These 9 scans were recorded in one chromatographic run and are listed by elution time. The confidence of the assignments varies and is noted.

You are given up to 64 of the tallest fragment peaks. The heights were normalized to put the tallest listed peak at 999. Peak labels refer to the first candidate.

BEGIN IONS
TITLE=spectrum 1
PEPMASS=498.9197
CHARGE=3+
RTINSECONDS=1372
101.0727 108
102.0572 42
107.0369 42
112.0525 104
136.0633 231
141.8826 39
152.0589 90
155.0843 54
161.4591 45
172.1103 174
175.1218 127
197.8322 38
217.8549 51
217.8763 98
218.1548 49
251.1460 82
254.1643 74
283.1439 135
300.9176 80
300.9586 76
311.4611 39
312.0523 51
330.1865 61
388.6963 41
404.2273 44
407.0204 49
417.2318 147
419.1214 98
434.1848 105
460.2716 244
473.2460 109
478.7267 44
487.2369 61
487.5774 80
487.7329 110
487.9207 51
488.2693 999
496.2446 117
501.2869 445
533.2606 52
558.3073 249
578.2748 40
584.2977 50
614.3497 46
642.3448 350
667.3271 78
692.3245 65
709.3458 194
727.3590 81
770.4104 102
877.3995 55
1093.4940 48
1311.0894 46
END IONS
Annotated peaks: no ion series assigned
Top hit: unknown
Neutral mass: 1493.737 Da

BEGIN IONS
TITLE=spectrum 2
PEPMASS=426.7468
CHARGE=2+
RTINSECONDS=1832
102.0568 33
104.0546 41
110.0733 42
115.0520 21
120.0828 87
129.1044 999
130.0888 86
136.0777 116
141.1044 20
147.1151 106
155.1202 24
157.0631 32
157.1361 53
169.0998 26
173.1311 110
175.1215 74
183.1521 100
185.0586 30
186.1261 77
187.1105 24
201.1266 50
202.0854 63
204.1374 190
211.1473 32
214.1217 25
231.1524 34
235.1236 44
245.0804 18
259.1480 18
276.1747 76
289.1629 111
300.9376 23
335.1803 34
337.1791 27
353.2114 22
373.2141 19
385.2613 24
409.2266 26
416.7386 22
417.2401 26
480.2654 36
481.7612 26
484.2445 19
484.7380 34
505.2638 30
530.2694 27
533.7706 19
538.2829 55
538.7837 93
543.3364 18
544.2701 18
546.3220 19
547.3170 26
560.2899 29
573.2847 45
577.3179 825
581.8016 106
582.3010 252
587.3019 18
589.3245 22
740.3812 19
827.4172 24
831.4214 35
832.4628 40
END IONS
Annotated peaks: 175.12 y1 | 409.23 y3 | 480.27 y4 | 577.32 y5 | 289.16 y5^2+ | 353.21 y6^2+ | 276.17 b2 | 560.29 y5-NH3 | 259.15 b2-NH3 | 214.12 b4-NH3^2+ | 120.08 immonium F
Top hit: FKPASFR (fair)
Neutral mass: 851.479 Da

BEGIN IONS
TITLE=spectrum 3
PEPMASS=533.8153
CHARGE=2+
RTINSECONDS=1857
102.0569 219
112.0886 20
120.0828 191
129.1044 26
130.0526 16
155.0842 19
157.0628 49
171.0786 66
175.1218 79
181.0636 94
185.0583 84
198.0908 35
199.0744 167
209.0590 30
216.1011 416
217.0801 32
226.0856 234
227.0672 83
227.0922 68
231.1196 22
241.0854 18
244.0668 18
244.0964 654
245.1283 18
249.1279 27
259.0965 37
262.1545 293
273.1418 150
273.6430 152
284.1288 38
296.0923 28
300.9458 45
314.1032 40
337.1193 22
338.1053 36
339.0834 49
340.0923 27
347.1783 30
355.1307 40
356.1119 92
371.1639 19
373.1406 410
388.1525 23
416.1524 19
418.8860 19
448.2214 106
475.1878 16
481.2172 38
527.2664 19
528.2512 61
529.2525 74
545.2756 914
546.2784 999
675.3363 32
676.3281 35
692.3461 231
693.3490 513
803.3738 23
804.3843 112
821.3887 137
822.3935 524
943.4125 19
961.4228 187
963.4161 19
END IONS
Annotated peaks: no ion series assigned
Top hit: no peptide assigned
Neutral mass: 1065.616 Da

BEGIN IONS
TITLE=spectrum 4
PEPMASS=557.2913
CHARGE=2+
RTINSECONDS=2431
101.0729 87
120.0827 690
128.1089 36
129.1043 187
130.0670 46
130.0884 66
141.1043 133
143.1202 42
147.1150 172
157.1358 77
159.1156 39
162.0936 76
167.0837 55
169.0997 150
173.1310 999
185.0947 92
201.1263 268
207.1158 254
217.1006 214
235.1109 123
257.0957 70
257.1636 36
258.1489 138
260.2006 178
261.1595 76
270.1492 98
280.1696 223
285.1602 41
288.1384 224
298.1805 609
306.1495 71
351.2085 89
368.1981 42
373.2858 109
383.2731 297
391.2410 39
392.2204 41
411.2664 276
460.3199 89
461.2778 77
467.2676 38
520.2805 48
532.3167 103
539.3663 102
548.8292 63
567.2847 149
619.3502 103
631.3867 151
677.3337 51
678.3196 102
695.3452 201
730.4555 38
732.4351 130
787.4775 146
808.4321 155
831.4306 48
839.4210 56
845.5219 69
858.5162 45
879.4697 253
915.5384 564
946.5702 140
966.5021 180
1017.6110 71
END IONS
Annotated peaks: no ion series assigned
Top hit: unassigned
Neutral mass: 1112.568 Da

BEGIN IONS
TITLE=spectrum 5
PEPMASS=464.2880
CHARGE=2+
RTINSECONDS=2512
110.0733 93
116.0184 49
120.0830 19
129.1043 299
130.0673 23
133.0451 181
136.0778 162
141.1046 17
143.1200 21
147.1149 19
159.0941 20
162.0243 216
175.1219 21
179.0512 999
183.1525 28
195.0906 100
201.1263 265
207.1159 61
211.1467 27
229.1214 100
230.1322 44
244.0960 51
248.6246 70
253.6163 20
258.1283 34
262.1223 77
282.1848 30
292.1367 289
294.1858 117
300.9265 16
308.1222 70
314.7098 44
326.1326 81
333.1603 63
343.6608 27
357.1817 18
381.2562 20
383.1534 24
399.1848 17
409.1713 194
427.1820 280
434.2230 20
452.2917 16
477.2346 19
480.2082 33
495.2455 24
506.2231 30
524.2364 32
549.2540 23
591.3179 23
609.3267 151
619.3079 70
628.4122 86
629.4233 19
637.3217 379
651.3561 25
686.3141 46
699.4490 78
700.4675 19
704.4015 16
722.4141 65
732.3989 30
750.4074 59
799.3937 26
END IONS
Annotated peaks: 147.11 y1 | 628.41 y6 | 314.71 y6^2+ | 699.45 y7 | 229.12 b2 | 129.10 y1-H2O | 201.13 a2
Top hit: DIAPALVTK (speculative)
Neutral mass: 926.561 Da

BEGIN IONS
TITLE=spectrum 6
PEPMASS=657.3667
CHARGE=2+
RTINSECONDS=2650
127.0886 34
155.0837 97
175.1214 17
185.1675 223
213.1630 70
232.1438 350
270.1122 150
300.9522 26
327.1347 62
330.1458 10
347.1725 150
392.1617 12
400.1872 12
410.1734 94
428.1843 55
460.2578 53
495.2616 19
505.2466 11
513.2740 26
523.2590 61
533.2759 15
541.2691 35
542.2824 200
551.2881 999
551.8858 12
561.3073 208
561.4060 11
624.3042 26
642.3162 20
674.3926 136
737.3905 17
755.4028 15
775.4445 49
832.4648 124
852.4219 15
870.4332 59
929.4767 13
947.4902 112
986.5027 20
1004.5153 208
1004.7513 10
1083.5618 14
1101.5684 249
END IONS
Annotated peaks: no ion series assigned
Top hit: no confident match
Neutral mass: 1312.719 Da

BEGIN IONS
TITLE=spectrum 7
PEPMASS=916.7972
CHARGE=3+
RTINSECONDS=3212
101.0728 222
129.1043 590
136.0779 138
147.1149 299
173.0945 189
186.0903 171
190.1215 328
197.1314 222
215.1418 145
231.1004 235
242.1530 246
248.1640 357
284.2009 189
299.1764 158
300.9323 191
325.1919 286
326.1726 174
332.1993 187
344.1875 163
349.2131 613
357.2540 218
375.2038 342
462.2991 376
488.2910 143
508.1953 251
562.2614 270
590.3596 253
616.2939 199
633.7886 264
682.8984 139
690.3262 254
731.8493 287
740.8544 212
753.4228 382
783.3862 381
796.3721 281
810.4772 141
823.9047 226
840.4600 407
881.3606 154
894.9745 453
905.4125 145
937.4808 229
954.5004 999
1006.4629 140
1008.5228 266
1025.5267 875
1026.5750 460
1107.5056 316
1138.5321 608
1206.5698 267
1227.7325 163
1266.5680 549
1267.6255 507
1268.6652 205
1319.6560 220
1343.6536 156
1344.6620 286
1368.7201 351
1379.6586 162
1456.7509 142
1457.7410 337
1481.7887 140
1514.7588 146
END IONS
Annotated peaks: no ion series assigned
Top hit: not identified
Neutral mass: 2747.370 Da

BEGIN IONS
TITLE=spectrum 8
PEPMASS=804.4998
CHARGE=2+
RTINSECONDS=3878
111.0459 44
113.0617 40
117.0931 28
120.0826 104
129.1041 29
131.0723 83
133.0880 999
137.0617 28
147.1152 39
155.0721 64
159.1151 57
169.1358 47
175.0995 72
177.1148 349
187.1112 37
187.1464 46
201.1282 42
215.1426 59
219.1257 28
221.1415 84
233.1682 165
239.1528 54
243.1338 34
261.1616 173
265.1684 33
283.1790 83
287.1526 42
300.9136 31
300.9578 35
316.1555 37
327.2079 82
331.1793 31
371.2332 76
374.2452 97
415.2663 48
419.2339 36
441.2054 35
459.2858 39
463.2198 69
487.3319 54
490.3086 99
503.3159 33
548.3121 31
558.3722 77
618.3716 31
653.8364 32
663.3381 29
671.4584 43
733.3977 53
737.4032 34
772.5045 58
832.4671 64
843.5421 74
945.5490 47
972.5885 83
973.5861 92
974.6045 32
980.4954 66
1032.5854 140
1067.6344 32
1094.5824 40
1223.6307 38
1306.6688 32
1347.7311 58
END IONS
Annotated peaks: no ion series assigned
Top hit: none found
Neutral mass: 1606.985 Da

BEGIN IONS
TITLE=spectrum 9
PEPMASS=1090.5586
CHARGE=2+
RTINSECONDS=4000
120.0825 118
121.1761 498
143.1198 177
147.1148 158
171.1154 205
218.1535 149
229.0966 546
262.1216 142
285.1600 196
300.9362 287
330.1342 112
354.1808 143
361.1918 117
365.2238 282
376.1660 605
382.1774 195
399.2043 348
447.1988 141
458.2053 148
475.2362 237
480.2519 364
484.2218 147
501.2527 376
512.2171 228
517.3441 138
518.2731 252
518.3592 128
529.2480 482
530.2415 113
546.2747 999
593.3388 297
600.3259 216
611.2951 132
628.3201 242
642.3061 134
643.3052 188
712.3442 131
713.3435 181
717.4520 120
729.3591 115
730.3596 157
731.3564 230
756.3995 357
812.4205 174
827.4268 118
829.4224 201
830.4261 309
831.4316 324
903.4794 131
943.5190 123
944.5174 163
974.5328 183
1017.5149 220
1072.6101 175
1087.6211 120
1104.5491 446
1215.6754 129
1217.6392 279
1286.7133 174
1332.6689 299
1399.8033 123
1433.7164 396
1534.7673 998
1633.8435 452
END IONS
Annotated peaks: no ion series assigned
Top hit: unidentified
Neutral mass: 2179.103 Da

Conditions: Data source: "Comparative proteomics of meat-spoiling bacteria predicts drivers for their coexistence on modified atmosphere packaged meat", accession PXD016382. Sample details: material: bacterial cells; medium: meat simulation medium; time: exponential growth phase. Protease for the digest: trypsin. Mass spectrometer Q Exactive HF-X, fragmentation HCD.